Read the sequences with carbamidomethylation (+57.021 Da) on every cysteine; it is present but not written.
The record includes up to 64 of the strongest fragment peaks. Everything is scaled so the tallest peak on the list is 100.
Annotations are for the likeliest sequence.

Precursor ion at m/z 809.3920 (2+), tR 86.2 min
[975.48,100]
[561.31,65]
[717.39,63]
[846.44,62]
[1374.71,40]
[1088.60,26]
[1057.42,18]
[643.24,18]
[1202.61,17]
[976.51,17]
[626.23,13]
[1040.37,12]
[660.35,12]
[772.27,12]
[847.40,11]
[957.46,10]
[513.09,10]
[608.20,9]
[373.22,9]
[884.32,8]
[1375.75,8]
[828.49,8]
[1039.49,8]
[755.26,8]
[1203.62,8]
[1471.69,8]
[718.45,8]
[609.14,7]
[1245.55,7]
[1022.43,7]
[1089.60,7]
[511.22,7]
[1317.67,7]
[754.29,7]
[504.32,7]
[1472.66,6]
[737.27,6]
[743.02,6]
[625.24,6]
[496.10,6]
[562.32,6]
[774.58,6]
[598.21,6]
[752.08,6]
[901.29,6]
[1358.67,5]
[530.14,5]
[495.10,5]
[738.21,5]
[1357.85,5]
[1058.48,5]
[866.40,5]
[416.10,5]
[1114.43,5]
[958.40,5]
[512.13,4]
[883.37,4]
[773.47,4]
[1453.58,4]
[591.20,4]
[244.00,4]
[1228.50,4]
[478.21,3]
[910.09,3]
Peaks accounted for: 373.22 is y3 +LIK, 504.32 is y4 +M, 561.31 is y5 +G, 660.35 is y6 +V, 717.39 is y7 +G, 846.44 is y8 +E, 975.48 is y9 +E, 1088.60 is y10 +L, 1202.61 is y11 +N, 1317.67 is y12 +D, 1374.71 is y13 +G, 752.08 is y14^2 +Q, 244.00 is b2 +DQ, 416.10 is b4 +GD, 530.14 is b5 +N, 643.24 is b6 +L, 772.27 is b7 +E, 901.29 is b8 +E, 1057.42 is b10 +GV, 1114.43 is b11 +G, 1245.55 is b12 +M, 1358.67 is b13 +L, 1471.69 is b14 +I, 828.49 is y8-18, 957.46 is y9-18, 513.09 is b5-17, 625.24 is b6-18, 626.23 is b6-17, 754.29 is b7-18, 755.26 is b7-17, 883.37 is b8-18, 884.32 is b8-17, 1039.49 is b10-18, 1040.37 is b10-17, 1228.50 is b12-17, 1453.58 is b14-18, 562.32 is y5 13C, 718.45 is y7 13C, 773.47 is b7 13C, 847.40 is y8 13C, 976.51 is y9 13C, 1058.48 is b10 13C, 1089.60 is y10 13C, 1203.62 is y11 13C, 1375.75 is y13 13C, 1472.66 is b14 13C
Candidates:
1) DQGDNLEEGVGMLIK - 0.99
PTMs: none | Molecular formula: C67H112N18O26S | Theoretical neutral mass: 1616.7716 Da | Mass error: -1.3 ppm | Bond coverage: 14 of 14 | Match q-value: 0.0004 | Protein: DNA-directed RNA polymerase subunit beta (rpoB, Q5ZZS1) | Observed mass: 1616.769 Da

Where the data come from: The study covers Mesomycoplasma hyopneumoniae 232 and Mycoplasma feriruminatoris. Recorded for this sample: strain: 232; material: cells; medium: Hayflick medium without glucose with 0.5% sodium pyruvate; time: 48 h growth. Digest: trypsin. How were the spectra acquired? On LTQ Orbitrap Velos, using CID. Fragments were measured at unit resolution, so match them within 0.5 m/z.